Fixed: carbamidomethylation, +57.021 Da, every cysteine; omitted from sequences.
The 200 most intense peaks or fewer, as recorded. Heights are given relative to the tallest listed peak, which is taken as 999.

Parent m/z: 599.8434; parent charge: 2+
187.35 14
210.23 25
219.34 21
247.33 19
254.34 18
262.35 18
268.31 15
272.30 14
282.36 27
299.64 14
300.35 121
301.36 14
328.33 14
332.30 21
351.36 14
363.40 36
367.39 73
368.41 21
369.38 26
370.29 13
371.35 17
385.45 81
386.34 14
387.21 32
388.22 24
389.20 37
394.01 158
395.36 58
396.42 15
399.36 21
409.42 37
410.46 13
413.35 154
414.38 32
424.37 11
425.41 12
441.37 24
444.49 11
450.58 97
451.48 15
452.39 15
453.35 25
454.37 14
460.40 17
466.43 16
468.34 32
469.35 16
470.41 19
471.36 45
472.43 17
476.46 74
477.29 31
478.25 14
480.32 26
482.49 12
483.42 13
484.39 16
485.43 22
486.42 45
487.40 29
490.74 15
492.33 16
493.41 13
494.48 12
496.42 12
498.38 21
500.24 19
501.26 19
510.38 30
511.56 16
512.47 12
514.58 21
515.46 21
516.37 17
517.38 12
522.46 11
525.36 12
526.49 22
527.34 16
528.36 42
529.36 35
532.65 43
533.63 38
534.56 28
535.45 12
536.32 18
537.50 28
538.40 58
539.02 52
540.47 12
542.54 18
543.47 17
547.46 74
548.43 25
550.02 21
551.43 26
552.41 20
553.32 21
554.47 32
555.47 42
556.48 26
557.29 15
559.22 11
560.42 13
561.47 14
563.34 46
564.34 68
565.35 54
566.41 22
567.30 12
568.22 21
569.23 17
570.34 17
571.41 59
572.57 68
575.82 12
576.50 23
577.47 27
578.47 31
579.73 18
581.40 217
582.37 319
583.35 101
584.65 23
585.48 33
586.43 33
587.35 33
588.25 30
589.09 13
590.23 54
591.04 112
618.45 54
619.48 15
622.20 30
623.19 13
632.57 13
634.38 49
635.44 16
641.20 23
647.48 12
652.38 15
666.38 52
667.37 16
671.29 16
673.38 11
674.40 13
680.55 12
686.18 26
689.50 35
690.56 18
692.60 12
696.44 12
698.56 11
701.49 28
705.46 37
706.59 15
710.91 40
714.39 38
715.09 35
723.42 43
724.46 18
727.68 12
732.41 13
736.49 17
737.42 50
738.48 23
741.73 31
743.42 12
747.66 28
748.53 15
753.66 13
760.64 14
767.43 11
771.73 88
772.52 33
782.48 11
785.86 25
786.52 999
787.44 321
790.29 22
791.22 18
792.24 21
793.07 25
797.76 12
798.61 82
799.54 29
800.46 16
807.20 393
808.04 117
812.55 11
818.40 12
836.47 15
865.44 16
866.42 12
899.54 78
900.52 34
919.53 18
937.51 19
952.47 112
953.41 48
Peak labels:
mz,ion
476.46,y4
547.46,y5 +A
618.45,y6 +A
689.50,y7 +A
786.52,y8 +P
394.01,y8++
450.58,y9++ +L
300.35,b3 +EGL
413.35,b4 +L
510.38,b5 +P
581.40,b6 +A
723.42,b8 +AA
395.36,b4-H2O
705.46,b8-H2O
591.04,precursor-H2O++
396.42,b4-H2O isotope
414.38,b4 isotope
477.29,y4 isotope
548.43,y5 isotope
619.48,y6 isotope
690.56,y7 isotope
706.59,b8-H2O isotope
724.46,b8 isotope
787.44,y8 isotope
Match: EGLLPAAALTSR
Chance of being right: 0.99
Modified residues: none | Matched intensity: 34% | Bonds covered: 6 of 11 | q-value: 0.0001 | Protein: RNA helicase (CHLRE_12g526850v5, A0A2K3D4J1) | Position in protein: 140-151

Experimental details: This one is from Chlamydomonas reinhardtii. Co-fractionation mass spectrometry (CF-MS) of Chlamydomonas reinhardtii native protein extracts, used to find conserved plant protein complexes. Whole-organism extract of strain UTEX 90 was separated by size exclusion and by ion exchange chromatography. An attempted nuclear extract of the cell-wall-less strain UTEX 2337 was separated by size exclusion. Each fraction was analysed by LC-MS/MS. Protein cleavage by trypsin. Fragmentation mode: CID. Expect fragment mass errors of up to 0.5 m/z.